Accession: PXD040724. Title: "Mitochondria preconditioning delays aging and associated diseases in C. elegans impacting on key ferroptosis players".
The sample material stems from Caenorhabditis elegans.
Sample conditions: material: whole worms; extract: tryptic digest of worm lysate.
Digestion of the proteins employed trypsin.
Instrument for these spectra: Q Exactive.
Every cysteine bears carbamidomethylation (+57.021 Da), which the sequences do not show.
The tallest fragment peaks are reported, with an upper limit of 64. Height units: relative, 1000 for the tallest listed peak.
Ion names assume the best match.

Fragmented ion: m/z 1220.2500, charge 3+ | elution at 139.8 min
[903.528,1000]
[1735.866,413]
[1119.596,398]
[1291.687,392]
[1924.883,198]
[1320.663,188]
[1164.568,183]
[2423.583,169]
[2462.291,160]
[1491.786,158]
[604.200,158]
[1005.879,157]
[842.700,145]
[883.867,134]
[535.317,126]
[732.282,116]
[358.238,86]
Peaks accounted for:
y5: 535.317
y9: 903.528
y11: 1119.596
y13: 1291.687
y15: 1491.786
y17: 1735.866
b11: 1164.568
b13: 1320.663
Candidate sequences:
  GFISKDSVCVAGVCAEDQPFAEATSEPGITFVAAK | 0.60
  something unlisted | 0.40